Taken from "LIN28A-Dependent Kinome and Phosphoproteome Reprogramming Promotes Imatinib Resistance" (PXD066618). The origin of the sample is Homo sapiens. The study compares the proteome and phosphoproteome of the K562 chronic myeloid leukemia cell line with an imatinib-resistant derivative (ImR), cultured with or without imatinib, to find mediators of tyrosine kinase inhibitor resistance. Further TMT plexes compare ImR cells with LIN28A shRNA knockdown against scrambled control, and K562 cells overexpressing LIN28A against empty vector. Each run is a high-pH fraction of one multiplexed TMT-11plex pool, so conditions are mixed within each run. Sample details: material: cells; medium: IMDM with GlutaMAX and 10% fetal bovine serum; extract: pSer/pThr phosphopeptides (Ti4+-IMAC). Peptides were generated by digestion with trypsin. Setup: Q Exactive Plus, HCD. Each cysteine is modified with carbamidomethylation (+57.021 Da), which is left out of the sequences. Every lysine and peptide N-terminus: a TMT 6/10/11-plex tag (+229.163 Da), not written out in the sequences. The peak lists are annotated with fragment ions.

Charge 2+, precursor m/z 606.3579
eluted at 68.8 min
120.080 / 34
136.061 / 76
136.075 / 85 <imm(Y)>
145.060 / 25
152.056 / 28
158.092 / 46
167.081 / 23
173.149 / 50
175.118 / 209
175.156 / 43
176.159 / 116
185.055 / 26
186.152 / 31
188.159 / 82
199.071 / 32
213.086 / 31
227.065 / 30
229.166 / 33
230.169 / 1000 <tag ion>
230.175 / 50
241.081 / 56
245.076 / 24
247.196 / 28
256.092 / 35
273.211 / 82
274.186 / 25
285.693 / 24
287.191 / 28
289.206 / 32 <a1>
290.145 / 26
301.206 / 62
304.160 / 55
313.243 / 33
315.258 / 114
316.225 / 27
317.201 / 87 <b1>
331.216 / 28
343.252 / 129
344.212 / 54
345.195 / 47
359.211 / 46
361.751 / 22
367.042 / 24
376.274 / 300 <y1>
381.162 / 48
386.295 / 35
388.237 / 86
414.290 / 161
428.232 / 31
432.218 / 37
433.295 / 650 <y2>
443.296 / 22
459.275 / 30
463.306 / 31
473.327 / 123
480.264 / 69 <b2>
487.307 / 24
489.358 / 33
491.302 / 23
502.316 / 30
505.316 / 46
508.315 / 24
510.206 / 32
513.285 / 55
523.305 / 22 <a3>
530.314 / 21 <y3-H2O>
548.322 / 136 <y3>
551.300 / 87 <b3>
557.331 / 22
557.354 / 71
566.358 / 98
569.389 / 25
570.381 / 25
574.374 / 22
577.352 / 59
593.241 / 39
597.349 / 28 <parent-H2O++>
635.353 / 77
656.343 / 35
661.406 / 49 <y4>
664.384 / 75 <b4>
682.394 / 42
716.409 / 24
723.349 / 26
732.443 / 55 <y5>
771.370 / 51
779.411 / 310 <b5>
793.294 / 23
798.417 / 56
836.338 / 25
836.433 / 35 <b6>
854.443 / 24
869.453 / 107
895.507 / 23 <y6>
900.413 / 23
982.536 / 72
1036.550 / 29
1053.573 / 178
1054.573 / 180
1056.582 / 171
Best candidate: SYALDGK (0.99)
PTMs: only the fixed ones; Formula: C49[13C]8H92N10[15N]2O16; Error: +4.1 ppm; Bonds covered: 6 of 6; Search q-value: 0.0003; Protein's organism: Homo sapiens; Neutral mass: 1210.701 Da; Order not shown by the fragments: none